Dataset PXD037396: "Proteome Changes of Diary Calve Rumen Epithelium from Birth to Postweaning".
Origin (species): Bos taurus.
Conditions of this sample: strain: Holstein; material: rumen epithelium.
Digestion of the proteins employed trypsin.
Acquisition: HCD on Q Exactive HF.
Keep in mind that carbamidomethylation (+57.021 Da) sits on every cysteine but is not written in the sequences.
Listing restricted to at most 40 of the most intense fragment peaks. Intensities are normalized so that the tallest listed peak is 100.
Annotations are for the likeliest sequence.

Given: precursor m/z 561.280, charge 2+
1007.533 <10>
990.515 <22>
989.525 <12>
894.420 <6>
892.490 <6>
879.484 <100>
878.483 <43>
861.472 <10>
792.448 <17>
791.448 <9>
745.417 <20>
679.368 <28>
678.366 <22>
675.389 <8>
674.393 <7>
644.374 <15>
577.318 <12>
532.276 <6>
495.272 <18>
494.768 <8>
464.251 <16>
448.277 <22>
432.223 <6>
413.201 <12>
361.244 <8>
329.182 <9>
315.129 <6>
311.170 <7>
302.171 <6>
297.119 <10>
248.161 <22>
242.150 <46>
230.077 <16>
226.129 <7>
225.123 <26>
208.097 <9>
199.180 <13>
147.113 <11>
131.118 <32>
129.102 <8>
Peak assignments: 745.417 (y7), 230.077 (b2), 644.374 (y6), 494.768 (y9-H2O^2), 892.490 (y8)
Call: DNFTSATLPR, 90%
PTMs: none | Elemental formula: C48H76N14O17 | Backbone bonds with an ion: 3 of 9 | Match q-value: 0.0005 | Source protein: Protein phosphatase 1 regulatory subunit 13 like (PPP1R13L, F6RNH4) | Location: 389-398 | Species: Bos taurus
Probably co-isolated: LQSLTESLTK (2+), giving 147.113 (y1), 242.150 (b2), 248.161 (y2), 329.182 (b3), 361.244 (y3), 448.277 (y4), 577.318 (y5), 678.366 (y6), 791.448 (y7), 878.483 (y8)